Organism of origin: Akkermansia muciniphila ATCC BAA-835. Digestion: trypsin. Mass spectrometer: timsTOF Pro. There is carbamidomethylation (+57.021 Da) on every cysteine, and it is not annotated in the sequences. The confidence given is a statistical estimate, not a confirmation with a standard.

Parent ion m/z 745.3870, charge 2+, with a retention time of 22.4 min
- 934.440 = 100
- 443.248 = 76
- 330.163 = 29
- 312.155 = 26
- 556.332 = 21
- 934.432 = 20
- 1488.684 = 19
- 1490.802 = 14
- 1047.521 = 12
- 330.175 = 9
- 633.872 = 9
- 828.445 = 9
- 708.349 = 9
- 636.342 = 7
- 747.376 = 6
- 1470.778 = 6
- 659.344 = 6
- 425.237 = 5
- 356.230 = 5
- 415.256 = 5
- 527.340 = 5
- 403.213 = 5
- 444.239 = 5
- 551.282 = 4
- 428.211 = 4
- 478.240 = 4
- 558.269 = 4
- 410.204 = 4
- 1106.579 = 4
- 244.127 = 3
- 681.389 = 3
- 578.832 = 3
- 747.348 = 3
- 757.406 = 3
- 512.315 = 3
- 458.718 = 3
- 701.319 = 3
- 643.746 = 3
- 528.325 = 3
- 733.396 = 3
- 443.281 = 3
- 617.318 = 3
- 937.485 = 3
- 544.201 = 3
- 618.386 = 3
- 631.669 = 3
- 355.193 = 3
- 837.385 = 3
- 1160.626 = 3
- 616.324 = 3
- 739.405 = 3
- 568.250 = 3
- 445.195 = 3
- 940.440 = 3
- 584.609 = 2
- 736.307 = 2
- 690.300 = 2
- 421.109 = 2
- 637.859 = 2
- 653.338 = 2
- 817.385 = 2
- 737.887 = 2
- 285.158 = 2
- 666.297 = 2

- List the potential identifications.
  DTILLPETGFPMR
Conf.: 99%

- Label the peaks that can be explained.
  934.440  y8
443.248  b4
330.163  b3
312.155  b3-H2O
556.332  b5
1047.521  y9
708.349  y6
425.237  b4-H2O
415.256  a4
403.213  y3
458.718  y8-H2O 2+
837.385  y7
1160.626  y10